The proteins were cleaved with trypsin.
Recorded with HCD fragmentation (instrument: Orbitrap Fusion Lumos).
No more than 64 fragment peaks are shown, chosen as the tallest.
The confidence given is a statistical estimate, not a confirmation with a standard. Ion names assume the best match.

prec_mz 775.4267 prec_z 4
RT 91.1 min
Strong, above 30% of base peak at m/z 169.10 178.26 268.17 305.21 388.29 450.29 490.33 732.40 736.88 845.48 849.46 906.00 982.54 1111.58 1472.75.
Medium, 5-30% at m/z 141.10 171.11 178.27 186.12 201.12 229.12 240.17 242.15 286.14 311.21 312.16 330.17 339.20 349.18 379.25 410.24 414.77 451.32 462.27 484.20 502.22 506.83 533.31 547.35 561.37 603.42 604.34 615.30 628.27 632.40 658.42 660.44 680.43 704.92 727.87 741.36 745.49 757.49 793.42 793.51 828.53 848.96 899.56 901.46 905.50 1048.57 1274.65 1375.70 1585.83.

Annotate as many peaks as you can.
{"349.18": "y3 +SSR", "462.27": "y4 +L", "533.31": "y5 +A", "604.34": "y6 +A", "732.40": "y7 +Q", "845.48": "y8 +I", "982.54": "y9 +H", "1111.58": "y10 +E", "1274.65": "y11 +Y", "1375.70": "y12 +T", "1472.75": "y13 +P", "736.88": "y13++", "1585.83": "y14 +L", "793.42": "y14++", "901.46": "y16++ +TD", "490.33": "b2 +GK(tmtpro)", "658.42": "b4 +PA", "757.49": "b5 +V", "379.25": "b5++", "828.53": "b6 +A", "414.77": "b6++", "899.56": "b7 +A", "450.29": "b7++", "506.83": "b8++ +L", "727.87": "y13-H2O++", "141.10": "int(PA-CO)", "169.10": "int(PA)", "171.11": "int(AV)", "201.12": "int(LS)", "229.12": "int(DL)", "242.15": "int(IQ)", "268.17": "int(PAV)", "286.14": "int(LGD)", "312.16": "int(DLT-H2O)", "330.17": "int(DLT)", "339.20": "int(PAVA)", "410.24": "int(PAVAA)", "628.27": "int(PTYEH)", "741.36": "int(PTYEHI)", "305.21": "intact tag"}

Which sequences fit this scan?
GK(tmtpro)PAVAALGDLTDLPTYEHIQAALSSR
How sure: 99%

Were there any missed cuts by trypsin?
None were missed.

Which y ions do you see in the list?
y3, y4, y5, y6, y7, y8, y9, y10, y11, y12, y13, y14 and y16.

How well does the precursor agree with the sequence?
The calculated m/z equals 775.4256; accordingly, the error equals +1.4 ppm.